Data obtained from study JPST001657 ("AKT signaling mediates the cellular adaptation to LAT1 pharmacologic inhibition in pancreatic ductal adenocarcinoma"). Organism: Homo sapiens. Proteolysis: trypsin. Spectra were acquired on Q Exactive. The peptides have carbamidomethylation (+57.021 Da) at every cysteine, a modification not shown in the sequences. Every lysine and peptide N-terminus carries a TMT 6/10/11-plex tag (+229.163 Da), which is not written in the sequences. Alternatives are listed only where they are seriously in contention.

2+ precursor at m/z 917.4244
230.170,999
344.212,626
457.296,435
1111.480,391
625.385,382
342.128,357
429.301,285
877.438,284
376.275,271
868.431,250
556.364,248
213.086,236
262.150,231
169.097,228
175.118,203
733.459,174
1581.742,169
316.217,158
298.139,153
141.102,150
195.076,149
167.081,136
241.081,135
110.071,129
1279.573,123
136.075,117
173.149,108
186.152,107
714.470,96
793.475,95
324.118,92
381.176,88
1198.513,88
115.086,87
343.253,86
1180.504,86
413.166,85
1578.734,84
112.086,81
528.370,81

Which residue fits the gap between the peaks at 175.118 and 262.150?
The observed gap, 87.032, agrees with the residue mass of serine (S), 87.032.

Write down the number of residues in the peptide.
A total of 13 residues.

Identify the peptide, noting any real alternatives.
NLVS[Phospho]PAYCTQESR
Confidence in the match: 99%

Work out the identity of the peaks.
- whole tag, 230.170
- b1, 344.212
- b2, 457.296
- y9, 1111.480
- b4-H3PO4, 625.385
- a2, 429.301
- prec-H3PO4^2, 868.431
- b3, 556.364
- y2, 262.150
- internal-PA, 169.097
- y1, 175.118
- a1, 316.217
- internal-PA-CO, 141.102
- y11-H3PO4, 1279.573
- imm(Y), 136.075
- b6-H3PO4, 793.475
- y10-H3PO4, 1180.504
- imm(R-NH3), 112.086
- a3, 528.370

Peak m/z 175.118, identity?
m/z 175.118 is identified as y1, representing the last residue (R), charge 1+.

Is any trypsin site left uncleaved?
The peptide contains none.

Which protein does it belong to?
Gamma-taxilin (TXLNG, Q9NUQ3), residues 94 to 106.